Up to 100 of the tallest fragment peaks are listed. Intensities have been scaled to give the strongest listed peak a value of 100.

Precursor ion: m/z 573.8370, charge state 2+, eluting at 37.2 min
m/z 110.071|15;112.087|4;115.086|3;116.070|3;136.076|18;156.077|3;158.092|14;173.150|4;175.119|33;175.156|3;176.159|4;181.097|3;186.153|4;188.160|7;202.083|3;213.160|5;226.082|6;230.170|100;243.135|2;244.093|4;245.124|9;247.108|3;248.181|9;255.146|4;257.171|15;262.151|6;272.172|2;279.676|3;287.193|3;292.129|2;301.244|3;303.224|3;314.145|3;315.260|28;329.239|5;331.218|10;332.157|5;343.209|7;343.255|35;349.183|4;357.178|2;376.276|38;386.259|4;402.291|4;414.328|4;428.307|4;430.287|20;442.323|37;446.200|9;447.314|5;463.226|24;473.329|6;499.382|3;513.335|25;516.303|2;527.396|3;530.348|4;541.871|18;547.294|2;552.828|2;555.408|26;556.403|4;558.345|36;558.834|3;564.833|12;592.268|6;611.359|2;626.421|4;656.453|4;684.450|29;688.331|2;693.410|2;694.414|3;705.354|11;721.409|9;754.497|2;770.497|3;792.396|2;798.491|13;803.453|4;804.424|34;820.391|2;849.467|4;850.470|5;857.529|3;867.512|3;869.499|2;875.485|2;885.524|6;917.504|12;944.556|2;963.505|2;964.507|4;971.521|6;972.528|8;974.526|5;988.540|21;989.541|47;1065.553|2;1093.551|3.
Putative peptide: (+229.16)-IVLENSSR
Conf.: very strong, 99%
Modifications: a TMT 6/10/11-plex tag on the N-terminus
Formula: C46[13C]4H88N13[15N]O16
Error: -1.1 ppm
Matched intensity: 48%
Cleavages seen: 7 of 7
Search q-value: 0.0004
Order taken from the database: none
Peak identities: immonium R-NH3 112.087; y1-NH3 158.092; y1 175.119; tag ion 230.170; y2-NH3 245.124; y2 262.151; a1 315.260; y3-NH3 332.157; b1 343.255; y3 349.183; int LEN 357.178; a2 414.328; b2 442.323; y4-NH3 446.200; y4 463.226; b3 555.408; precursor-H2O++ 564.833; y5 592.268; a4 656.453; b4 684.450; y6-NH3 688.331; y6 705.354; a5 770.497; b5 798.491; y7 804.424; a6 857.529; b6-H2O 867.512; b6 885.524

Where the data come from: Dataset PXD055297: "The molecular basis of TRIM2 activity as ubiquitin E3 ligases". Species listed for the study: Homo sapiens and Mus musculus. Recorded for this sample: method: TMT isobaric labelling, high pH reversed-phase fractionation, nanoLC-MS/MS DDA; fraction: fraction 11. The proteins had been digested by trypsin. Tandem mass spectra were obtained by HCD.